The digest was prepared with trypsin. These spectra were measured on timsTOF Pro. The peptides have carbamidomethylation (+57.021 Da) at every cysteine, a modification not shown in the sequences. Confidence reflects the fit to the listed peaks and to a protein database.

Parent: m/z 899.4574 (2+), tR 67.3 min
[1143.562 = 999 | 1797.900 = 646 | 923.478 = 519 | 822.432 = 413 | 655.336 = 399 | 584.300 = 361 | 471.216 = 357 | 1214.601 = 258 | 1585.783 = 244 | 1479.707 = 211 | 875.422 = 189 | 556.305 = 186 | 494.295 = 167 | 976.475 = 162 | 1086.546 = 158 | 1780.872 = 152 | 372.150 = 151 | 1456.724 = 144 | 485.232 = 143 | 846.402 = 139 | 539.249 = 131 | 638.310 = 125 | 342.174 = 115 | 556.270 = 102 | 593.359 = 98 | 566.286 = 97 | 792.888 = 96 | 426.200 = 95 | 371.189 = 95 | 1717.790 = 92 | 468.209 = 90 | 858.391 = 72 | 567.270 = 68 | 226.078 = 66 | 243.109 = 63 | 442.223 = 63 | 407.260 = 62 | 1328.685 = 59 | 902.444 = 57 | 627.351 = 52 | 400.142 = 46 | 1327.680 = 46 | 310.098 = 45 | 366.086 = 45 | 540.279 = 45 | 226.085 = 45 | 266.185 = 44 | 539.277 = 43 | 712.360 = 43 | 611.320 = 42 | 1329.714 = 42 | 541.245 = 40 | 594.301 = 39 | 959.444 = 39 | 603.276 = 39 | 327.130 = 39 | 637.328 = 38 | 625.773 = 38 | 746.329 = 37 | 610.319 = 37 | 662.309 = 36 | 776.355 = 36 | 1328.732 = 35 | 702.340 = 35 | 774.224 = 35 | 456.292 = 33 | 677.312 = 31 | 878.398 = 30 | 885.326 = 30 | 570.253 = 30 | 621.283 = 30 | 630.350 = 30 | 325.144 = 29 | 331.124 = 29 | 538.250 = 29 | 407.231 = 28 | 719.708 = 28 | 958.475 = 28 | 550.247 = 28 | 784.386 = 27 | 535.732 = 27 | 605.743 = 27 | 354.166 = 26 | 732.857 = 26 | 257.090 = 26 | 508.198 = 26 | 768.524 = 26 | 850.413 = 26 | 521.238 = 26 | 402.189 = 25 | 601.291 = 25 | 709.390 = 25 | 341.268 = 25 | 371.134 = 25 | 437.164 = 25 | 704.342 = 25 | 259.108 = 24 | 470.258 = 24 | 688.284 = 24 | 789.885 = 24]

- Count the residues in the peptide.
  The peptide has 17 residues.

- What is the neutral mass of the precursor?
  Neutral mass: 1796.900 Da; formula: (m/z − 1.00728) × 2.

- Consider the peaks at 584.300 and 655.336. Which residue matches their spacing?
  Observed difference: 71.036. Matching residue: alanine (A). Residue mass: 71.037.

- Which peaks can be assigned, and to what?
  407.260 y3 +FLK | 494.295 y4 +S | 593.359 y5 +V | 822.432 y8 +GGD | 923.478 y9 +T | 1086.546 y10 +Y | 1143.562 y11 +G | 1214.601 y12 +A | 1327.680 y13 +L | 1456.724 y14 +E | 792.888 y15 2+ +Q | 342.174 b3 +VNQ | 471.216 b4 +E | 584.300 b5 +L | 655.336 b6 +A | 712.360 b7 +G | 875.422 b8 +Y | 976.475 b9 +T | 784.386 y15-NH3 2+ | 325.144 b3-NH3 | 566.286 b5-H2O | 567.270 b5-NH3 | 637.328 b6-H2O | 638.310 b6-NH3 | 858.391 b8-NH3 | 959.444 b9-NH3 | 556.305 a5 | 1797.900 precursor | 243.109 internal-NQ | 331.124 internal-TGGD | 371.189 internal-QEL | 372.150 internal-NQE | 485.232 internal-NQEL | 1328.685 y13 iso1

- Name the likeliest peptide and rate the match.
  {"VNQELAGYTGGDVSFLK": "99%"}

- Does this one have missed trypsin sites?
  Missed cleavages: none.